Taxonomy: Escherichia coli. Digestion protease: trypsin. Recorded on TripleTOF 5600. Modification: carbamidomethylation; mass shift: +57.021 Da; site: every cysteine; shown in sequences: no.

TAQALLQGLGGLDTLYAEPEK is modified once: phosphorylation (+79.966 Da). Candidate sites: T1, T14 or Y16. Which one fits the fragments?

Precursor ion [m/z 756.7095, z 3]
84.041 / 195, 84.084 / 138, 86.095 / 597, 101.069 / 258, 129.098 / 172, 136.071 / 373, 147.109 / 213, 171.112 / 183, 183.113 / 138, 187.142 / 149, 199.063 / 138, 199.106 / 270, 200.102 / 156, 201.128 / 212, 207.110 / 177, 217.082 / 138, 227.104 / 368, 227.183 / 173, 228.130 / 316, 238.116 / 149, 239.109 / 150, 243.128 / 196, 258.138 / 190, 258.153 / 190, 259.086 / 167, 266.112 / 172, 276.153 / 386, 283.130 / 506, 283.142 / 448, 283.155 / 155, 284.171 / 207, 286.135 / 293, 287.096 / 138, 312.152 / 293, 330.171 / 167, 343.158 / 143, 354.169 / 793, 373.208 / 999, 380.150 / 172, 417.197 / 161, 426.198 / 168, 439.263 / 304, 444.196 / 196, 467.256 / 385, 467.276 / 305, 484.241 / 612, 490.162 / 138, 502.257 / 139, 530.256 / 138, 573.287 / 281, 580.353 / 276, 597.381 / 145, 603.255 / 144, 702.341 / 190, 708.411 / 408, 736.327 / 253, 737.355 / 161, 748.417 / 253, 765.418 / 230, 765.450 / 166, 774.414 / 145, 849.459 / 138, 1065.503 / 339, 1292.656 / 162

Looking at y9 at 1065.503 and y12 at 1292.656, the match is with T1, not with T14. y9 at 1065.503 and y12 at 1292.656 can be explained by T1 but not by Y16. T(ph)AQALLQGLGGLDTLYAEPEK, with T1 as the site.

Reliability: secure
Ions assigned:
276.15: y2
373.21: y3
502.26: y4
573.29: y5
1065.50: y9
1292.66: y12
484.24: y4-H2O
283.14: b3-H3PO4
467.26: b5-H3PO4
580.35: b6-H3PO4
708.41: b7-H3PO4
765.42: b8-H3PO4
86.10: imm(L/I)